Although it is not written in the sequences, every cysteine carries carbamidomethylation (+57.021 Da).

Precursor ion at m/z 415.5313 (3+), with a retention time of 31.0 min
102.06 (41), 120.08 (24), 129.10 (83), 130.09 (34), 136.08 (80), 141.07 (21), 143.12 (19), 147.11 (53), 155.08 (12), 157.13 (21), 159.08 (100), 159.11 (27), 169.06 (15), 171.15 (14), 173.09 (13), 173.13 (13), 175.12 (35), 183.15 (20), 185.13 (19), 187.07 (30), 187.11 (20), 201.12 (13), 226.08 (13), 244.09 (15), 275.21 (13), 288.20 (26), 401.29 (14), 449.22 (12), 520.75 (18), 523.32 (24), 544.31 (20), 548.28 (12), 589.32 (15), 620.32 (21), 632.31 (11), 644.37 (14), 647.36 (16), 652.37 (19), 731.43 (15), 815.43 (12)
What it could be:
  DAENYETFKK (confidence 99%)
Molecular formula: C55H81N13O20; Precursor error: -0.0 ppm; Share of listed intensity explained: 58%; Bonds covered: 6 of 9; Protein: magnesium chelatase (AXG93_2210s1010, A0A176VWT1); Taxon: Marchantia polymorpha; Observed mass: 1243.572 Da; Residues whose order the peaks leave open: D1-A2, E3-N4, T7-F8
Assignments:
102.06 41 Imm-E
120.08 24 Imm-F
129.10 83 y1-H2O+
130.09 34 y1-NH3+
136.08 80 Imm-Y
141.07 21 ?
143.12 19 ?
147.11 53 y1+
155.08 12 ?
157.13 21 ?
159.08 100 a2+
159.11 27 ?
169.06 15 b2-H2O+
171.15 14 ?
173.09 13 ?
173.13 13 ?
175.12 35 ?
183.15 20 ?
185.13 19 ?
187.07 30 b2+
187.11 20 ?
201.12 13 ?
226.08 13 internal EN-H2O
244.09 15 internal EN
275.21 13 y2+
288.20 26 ?
401.29 14 ?
449.22 12 ?
520.75 18 y8-H2O++
523.32 24 y4+
544.31 20 ?
548.28 12 ?
589.32 15 ?
620.32 21 ?
632.31 11 ?
644.37 14 ?
647.36 16 ?
652.37 19 y5+
731.43 15 ?
815.43 12 y6+

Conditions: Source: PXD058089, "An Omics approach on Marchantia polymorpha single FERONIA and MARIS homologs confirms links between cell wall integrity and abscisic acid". organism=Marchantia polymorpha. The sample: run type: fraction series; material: thallus with rhizoids; pooled conditions: Tak-1, Tak-2, Mpfer-1, Mpmri-1; extract: strong cation exchange fractionation; fraction: SCX fraction 5. Digest: trypsin. The spectra come from Q Exactive Plus, and fragmentation was by HCD.